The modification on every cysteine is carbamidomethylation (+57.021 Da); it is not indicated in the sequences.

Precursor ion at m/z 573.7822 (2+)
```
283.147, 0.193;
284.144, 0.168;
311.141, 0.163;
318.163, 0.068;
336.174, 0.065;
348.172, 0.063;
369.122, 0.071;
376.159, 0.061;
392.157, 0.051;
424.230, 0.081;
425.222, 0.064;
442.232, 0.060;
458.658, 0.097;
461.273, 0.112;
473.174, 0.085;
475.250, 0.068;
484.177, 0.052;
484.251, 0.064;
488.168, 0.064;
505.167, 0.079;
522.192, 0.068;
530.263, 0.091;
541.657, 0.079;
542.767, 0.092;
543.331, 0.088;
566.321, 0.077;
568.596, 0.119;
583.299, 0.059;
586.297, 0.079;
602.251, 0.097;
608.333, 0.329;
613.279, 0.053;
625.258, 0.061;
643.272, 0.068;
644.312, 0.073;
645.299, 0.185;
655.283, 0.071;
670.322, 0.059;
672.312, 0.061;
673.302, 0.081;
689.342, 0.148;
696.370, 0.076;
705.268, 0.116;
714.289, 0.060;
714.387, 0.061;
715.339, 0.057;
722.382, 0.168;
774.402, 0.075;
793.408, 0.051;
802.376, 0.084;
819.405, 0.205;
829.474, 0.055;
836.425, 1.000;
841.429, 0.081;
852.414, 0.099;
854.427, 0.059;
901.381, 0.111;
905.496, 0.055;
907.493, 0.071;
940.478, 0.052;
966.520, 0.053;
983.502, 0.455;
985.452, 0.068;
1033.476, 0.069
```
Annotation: 461.273: y4, 608.333: y5 +F, 722.382: y6 +N, 836.425: y7 +N, 983.502: y8 +F, 311.141: b2 +YF, 901.381: b7, 819.405: y7-17, 522.192: b4-17, 283.147: a2, 376.159: int. FNN
Candidate: YFNNFNTVK
Chance of being right: 99%
Alternative assignments: none
Theoretical neutral mass: 1145.5506 Da
Backbone bonds with an ion: 6 of 8
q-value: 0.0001
Taxon: Flavobacterium johnsoniae
Precursor neutral mass: 1145.550 Da

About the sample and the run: Sample: Flavobacterium johnsoniae. Sample conditions: medium: CYE medium. Digested with trypsin. Analysis was carried out on timsTOF Pro.